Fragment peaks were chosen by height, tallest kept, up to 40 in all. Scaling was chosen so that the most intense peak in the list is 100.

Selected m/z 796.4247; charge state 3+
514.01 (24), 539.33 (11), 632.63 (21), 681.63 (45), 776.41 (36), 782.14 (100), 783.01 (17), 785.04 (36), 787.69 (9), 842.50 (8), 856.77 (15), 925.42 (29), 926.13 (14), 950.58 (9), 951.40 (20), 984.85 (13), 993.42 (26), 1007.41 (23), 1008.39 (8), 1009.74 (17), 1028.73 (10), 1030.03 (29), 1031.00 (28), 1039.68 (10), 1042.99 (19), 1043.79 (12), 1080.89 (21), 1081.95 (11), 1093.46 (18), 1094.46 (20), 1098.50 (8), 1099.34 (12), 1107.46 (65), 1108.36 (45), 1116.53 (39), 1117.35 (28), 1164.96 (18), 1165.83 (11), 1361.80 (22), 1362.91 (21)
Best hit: RATPLPAYRPPQSYLMGLAER
Confidence: 99%
Formula: C107H171N31O29S; Mass error: -2.4 ppm; Matched intensity: 44%; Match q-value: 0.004; Source protein: Uncharacterized protein (Tb05.6E7.450, Q57UA2); Neutral mass: 2386.252 Da
Fragment assignments:
514.01 24 b9^2+
539.33 11 b5
632.63 21 y11^2+
681.63 45 y12^2+
776.41 36 none
782.14 100 none
783.01 17 none
785.04 36 none
787.69 9 none
842.50 8 a8
856.77 15 b15^2+
925.42 29 y16^2+
926.13 14 none
950.58 9 b17^2+
951.40 20 none
984.85 13 none
993.42 26 none
1007.41 23 b18^2+
1008.39 8 none
1009.74 17 none
1028.73 10 none
1030.03 29 y18^2+
1031.00 28 none
1039.68 10 y9
1042.99 19 b19^2+
1043.79 12 none
1080.89 21 y19^2+
1081.95 11 none
1093.46 18 none
1094.46 20 none
1098.50 8 none
1099.34 12 none
1107.46 65 b20^2+
1108.36 45 none
1116.53 39 y20^2+
1117.35 28 none
1164.96 18 none
1165.83 11 none
1361.80 22 y12
1362.91 21 y12 iso1

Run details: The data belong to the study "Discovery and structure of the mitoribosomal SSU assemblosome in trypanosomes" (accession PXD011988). The biological material was derived from Trypanosoma brucei brucei TREU927. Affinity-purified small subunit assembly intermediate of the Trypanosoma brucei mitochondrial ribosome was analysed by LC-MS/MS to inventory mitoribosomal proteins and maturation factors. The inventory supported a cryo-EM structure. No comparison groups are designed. Proteolysis: trypsin. Data acquired on LTQ Orbitrap Elite. Fragment tolerance: 0.5 m/z.